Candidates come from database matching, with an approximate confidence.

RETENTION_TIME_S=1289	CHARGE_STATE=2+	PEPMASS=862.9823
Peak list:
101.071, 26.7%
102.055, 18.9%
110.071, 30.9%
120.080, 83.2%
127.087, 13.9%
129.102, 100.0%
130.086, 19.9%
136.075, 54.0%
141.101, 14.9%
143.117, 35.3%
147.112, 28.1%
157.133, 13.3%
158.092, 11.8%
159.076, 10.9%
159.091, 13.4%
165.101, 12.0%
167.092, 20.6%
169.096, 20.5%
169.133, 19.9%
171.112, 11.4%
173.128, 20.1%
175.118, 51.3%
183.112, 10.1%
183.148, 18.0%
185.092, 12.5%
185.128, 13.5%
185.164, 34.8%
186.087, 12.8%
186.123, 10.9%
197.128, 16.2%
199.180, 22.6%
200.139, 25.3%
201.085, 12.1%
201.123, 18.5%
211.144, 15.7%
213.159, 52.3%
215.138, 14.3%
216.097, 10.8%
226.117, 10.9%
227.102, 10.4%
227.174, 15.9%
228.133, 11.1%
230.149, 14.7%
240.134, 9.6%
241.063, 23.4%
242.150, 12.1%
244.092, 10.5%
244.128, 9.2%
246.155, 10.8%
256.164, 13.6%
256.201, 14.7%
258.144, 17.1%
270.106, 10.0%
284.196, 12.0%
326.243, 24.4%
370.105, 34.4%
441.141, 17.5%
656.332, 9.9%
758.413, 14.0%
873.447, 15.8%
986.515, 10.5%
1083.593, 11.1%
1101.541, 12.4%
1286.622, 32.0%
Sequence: LVLIGQDLDAAQLEAR (confident)
PTMs: none
Elemental formula: C75H129N21O25
Error: +1.9 ppm
Explained intensity: 25%
Bond coverage: 9 of 15
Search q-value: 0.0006
Neutral mass: 1723.950 Da
Order not fixed by the main ion series: L1-V2, G5-Q6, A10-E14
Peak annotations:
175.118 y1
246.155 y2
758.413 y7
873.447 y8
986.515 y9
1101.541 y10
1286.622 y12
213.159 b2
326.243 b3
158.092 y1-NH3
185.164 a2
284.196 internal LIG
101.071 immonium Q
102.055 immonium E

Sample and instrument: Proteins were cut into peptides with trypsin. Mass spectrometer Q Exactive HF, fragmentation HCD.